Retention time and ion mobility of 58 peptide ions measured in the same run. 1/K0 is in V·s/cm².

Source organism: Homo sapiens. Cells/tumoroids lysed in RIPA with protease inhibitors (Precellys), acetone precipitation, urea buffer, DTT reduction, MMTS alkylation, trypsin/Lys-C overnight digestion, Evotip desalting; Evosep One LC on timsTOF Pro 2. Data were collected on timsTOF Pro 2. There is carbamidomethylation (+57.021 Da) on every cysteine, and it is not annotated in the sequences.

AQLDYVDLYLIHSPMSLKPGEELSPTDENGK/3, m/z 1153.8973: 36.7 min, 1/K0 1.155
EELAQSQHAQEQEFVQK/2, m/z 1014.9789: 12.8 min, 1/K0 1.122
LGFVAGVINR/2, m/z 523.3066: 29.1 min, 1/K0 0.838
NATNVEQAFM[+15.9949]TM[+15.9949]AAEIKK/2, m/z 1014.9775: 28.7 min, 1/K0 1.186
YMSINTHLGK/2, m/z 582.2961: 16.5 min, 1/K0 0.888
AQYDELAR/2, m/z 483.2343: 12.8 min, 1/K0 0.805
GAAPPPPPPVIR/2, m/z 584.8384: 18.7 min, 1/K0 0.848
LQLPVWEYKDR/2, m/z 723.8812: 29.4 min, 1/K0 0.990
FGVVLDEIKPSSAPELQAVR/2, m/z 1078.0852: 32.5 min, 1/K0 1.232
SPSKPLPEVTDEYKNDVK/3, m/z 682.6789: 15.9 min, 1/K0 0.941
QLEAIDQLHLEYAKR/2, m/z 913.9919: 26.0 min, 1/K0 1.123
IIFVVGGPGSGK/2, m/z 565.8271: 28.4 min, 1/K0 0.851
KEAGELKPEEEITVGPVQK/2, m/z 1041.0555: 17.6 min, 1/K0 1.159
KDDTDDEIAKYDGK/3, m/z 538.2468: 10.9 min, 1/K0 0.837
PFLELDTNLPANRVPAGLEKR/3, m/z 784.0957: 30.5 min, 1/K0 0.920
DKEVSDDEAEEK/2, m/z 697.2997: 5.9 min, 1/K0 0.911
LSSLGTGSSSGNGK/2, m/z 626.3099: 8.6 min, 1/K0 0.879
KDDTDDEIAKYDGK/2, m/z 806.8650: 10.9 min, 1/K0 0.947
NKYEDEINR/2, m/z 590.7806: 8.9 min, 1/K0 0.858
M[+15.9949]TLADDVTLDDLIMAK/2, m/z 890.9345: 38.9 min, 1/K0 1.087
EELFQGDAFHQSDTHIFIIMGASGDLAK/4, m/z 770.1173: 36.7 min, 1/K0 0.954
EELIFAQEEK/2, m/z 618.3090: 24.9 min, 1/K0 0.900
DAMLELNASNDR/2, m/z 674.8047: 22.5 min, 1/K0 0.933
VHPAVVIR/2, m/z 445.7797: 11.4 min, 1/K0 0.798
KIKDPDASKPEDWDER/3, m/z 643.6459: 10.0 min, 1/K0 0.840
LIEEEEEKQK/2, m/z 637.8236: 7.2 min, 1/K0 0.906
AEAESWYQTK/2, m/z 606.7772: 15.8 min, 1/K0 0.886
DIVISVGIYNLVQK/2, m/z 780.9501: 39.8 min, 1/K0 1.077
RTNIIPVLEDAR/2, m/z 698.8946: 25.0 min, 1/K0 0.935
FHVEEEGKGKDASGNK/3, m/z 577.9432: 6.2 min, 1/K0 0.800
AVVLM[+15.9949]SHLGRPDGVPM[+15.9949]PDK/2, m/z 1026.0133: 22.0 min, 1/K0 1.184
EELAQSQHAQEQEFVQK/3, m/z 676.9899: 12.8 min, 1/K0 0.884
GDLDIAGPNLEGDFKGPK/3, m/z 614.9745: 28.8 min, 1/K0 0.843
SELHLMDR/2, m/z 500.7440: 15.3 min, 1/K0 0.814
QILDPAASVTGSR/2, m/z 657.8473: 22.6 min, 1/K0 0.905
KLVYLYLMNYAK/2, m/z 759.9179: 34.0 min, 1/K0 1.034
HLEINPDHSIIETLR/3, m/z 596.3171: 27.2 min, 1/K0 0.856
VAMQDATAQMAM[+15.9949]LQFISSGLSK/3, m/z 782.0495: 38.2 min, 1/K0 0.993
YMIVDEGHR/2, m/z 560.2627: 13.3 min, 1/K0 0.850
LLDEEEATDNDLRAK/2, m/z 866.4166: 16.0 min, 1/K0 1.063
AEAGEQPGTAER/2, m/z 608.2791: 6.2 min, 1/K0 0.834
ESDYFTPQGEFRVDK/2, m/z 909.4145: 25.0 min, 1/K0 1.043
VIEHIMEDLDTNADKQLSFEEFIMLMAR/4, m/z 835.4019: 41.9 min, 1/K0 1.004
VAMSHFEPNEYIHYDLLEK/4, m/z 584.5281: 31.1 min, 1/K0 0.864
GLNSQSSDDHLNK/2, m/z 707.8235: 7.0 min, 1/K0 0.953
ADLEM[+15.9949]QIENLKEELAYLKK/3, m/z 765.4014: 38.0 min, 1/K0 0.958
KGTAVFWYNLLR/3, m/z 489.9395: 36.4 min, 1/K0 0.775
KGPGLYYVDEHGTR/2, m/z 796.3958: 13.6 min, 1/K0 0.994
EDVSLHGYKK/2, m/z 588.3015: 8.3 min, 1/K0 0.874
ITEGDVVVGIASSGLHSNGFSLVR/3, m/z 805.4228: 36.5 min, 1/K0 1.014
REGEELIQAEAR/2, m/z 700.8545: 13.2 min, 1/K0 0.933
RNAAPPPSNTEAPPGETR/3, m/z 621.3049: 7.8 min, 1/K0 0.763
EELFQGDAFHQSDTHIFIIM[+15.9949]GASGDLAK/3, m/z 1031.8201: 33.5 min, 1/K0 1.099
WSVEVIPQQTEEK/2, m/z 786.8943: 28.4 min, 1/K0 1.007
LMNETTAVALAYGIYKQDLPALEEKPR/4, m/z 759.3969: 39.3 min, 1/K0 0.992
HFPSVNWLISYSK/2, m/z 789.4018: 34.6 min, 1/K0 1.017
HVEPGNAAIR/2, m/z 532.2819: 7.8 min, 1/K0 0.831
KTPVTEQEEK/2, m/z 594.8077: 5.7 min, 1/K0 0.879